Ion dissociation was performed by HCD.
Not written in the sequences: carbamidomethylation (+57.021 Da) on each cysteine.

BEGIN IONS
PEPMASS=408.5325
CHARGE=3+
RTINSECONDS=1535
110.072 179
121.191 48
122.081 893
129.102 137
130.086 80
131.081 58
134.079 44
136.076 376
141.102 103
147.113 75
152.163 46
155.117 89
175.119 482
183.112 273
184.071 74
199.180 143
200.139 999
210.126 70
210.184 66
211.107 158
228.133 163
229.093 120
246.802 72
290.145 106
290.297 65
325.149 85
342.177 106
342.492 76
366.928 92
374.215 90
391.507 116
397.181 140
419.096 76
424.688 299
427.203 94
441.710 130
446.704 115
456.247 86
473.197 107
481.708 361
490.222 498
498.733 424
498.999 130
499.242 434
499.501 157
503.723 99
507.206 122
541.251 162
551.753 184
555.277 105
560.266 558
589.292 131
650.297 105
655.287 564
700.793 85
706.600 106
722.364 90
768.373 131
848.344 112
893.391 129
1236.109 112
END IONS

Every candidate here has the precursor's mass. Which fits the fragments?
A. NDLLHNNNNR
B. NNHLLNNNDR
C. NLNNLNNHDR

Chosen: C (NLNNLNNHDR).

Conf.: firm
Fragment ions:
110.072 → immonium H
175.119 → y1
200.139 → a2
210.126 → b2-H2O
211.107 → b2-NH3
228.133 → b2
290.145 → y2
325.149 → b3-NH3
342.177 → b3
427.203 → y3
441.710 → y7++
490.222 → y8-NH3++
498.733 → y8++
541.251 → y4
555.277 → y9++
655.287 → y5
768.373 → y6